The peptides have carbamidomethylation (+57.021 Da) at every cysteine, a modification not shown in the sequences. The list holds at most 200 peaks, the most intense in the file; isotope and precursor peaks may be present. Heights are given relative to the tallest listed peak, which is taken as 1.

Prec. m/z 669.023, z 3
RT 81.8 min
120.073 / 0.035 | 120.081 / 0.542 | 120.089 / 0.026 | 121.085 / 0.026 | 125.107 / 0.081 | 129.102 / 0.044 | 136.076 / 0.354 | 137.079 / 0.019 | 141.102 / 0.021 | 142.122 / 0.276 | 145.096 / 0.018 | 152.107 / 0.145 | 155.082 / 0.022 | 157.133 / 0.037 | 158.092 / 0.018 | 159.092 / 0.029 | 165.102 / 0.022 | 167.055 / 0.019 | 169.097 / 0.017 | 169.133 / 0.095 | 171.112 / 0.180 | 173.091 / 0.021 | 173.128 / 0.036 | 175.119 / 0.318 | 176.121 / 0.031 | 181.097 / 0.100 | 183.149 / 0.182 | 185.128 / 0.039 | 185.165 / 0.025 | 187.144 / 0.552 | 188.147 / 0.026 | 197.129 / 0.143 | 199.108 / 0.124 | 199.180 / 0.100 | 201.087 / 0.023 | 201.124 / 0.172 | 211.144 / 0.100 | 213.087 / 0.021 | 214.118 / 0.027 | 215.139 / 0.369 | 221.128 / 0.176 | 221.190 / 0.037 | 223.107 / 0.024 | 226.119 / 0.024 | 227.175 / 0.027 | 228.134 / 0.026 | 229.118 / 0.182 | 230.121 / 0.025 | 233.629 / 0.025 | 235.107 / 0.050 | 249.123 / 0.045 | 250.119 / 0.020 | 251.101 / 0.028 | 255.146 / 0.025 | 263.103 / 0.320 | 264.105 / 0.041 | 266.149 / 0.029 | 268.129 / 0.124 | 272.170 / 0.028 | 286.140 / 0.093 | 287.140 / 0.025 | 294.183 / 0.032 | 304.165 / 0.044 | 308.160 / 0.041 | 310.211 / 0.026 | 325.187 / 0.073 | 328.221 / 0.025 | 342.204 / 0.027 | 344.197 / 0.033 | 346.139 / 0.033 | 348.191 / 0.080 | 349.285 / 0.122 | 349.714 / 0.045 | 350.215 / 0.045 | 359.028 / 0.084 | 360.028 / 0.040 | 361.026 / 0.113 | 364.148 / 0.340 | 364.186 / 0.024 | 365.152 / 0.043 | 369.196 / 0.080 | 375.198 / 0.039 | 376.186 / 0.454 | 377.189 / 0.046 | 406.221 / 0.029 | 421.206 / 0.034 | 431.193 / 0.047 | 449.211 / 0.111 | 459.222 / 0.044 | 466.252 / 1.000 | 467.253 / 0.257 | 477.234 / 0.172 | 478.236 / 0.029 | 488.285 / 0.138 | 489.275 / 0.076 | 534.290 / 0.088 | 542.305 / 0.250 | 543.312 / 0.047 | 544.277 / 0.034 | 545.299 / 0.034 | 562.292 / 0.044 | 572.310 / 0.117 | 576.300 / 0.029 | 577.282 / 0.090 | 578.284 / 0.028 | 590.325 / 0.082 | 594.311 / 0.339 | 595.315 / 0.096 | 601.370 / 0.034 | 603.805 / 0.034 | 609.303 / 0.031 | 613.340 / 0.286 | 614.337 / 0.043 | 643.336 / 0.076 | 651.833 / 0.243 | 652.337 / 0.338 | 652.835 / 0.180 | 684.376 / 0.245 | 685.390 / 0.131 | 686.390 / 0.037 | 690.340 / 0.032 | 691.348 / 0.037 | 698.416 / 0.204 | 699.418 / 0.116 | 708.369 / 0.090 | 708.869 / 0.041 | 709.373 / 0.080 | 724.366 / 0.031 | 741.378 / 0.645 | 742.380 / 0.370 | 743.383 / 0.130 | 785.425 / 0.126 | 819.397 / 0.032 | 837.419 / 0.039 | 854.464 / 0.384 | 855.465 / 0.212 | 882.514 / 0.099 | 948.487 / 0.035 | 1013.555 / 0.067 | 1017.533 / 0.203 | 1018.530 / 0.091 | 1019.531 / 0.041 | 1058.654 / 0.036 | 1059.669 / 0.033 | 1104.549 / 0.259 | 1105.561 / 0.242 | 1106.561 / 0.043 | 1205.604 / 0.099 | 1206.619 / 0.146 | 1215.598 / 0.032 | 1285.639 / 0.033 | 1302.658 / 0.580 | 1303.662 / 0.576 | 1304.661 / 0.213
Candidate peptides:
* LTFDLLPTSYLFQPGHR: very strong
Modified residues: none | Share of listed intensity explained: 74% | Cleavages seen: 13 of 16 | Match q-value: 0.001 | Source protein: Putative serine esterase Rv1835c (Rv1835c, P9WIQ9) | Residues: 570-586 | Protein's organism: Mycobacterium tuberculosis | Observed mass: 2004.047 Da | Order not fixed by the main ion series: L1-T2, F3-D4, G15-H16
Fragment assignments:
m/z 120.081: F immonium
m/z 121.085: F immonium M+1
m/z 136.076: Y immonium
m/z 137.079: Y immonium M+1
m/z 155.082: int. PG
m/z 158.092: y1-NH3
m/z 171.112: int. PT-CO
m/z 175.119: y1
m/z 176.121: y1 M+1
m/z 181.097: int. PT-H2O
m/z 183.149: int. LP-CO
m/z 187.144: a2
m/z 188.147: a2 M+1
m/z 197.129: b2-H2O
m/z 199.108: int. PT
m/z 199.180: int. LL-CO
m/z 201.124: int. DL-CO
m/z 211.144: int. LP
m/z 215.139: b2
m/z 221.128: int. TF-CO
m/z 223.107: int. SY-CO
m/z 226.119: int. QP
m/z 227.175: int. LL
m/z 229.118: int. DL
m/z 230.121: int. DL M+1
m/z 233.629: y4^2+
m/z 235.107: int. FD-CO
m/z 249.123: int. TF
m/z 251.101: int. SY
m/z 263.103: int. FD
m/z 264.105: int. FD M+1
m/z 268.129: int. PTS-H2O
m/z 286.140: int. PTS
m/z 287.140: int. PTS M+1
m/z 342.204: int. DLL
m/z 344.197: b3-H2O
m/z 346.139: int. TFD-H2O
m/z 364.148: int. TFD
m/z 364.186: int. SYL
m/z 365.152: int. TFD M+1
m/z 369.196: y3
m/z 376.186: int. FDL
m/z 377.189: int. FDL M+1
m/z 459.222: b4-H2O
m/z 466.252: y4
m/z 467.253: y4 M+1
m/z 477.234: b4
m/z 478.236: b4 M+1
m/z 489.275: int. FDLL
m/z 562.292: int. PTSYL
m/z 572.310: b5-H2O
m/z 577.282: y5-NH3
m/z 578.284: y5-NH3 M+1
m/z 594.311: y5
m/z 595.315: y5 M+1
m/z 651.833: y11^2+
m/z 652.337: y11^2+ M+1
m/z 652.835: y11^2+ M+2
m/z 685.390: b6-H2O
m/z 686.390: b6-H2O M+1
m/z 708.369: y12^2+
m/z 708.869: y12^2+ M+1
m/z 741.378: y6
m/z 742.380: y6 M+1
m/z 743.383: y6 M+2
m/z 854.464: y7
m/z 855.465: y7 M+1
m/z 1017.533: y8
m/z 1018.530: y8 M+1
m/z 1019.531: y8 M+2
m/z 1104.549: y9
m/z 1105.561: y9 M+1
m/z 1106.561: y9 M+2
m/z 1205.604: y10
m/z 1206.619: y10 M+1
m/z 1285.639: y11-NH3
m/z 1302.658: y11
m/z 1303.662: y11 M+1
m/z 1304.661: y11 M+2

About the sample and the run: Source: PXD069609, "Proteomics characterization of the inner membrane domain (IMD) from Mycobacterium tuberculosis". Origin (species): Mycobacterium tuberculosis TBR27. The sample: material: inner membrane domain fraction; medium: Middlebrook 7H9 with OADC. Protein cleavage by trypsin. Data acquired on Q Exactive.